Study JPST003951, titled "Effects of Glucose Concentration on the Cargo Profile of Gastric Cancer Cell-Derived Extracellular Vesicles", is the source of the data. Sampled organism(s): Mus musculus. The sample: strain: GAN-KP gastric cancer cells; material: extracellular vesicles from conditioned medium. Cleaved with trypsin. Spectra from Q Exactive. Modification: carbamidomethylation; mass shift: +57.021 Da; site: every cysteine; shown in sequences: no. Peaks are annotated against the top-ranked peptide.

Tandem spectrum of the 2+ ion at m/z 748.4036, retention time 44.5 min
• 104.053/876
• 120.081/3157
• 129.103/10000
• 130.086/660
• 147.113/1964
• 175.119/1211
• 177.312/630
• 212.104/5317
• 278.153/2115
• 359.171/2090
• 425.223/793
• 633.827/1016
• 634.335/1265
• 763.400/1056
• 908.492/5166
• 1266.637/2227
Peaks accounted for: 104.053 (imm M); 120.081 (imm F); 129.103 (y1-18); 130.086 (y1-17); 147.113 (y1); 212.104 (int(PN)); 278.153 (y2); 359.171 (int(PNF)); 425.223 (y3); 633.827 (y11^2); 634.335 (y11^2 iso1); 908.492 (y8); 1266.637 (y11)
Candidate sequences:
- KTPNFPSSVLFMK | 90%
Modifications: none
Elemental formula: C70H110N16O18S
Calculated monoisotopic mass: 1494.7905 Da
Intensity explained: 93%
Protein match: Myoferlin (Myof, Q69ZN7)
Neutral mass: 1494.793 Da
Order not fixed by the main ion series: K1-T2, P3-F5, P6-L10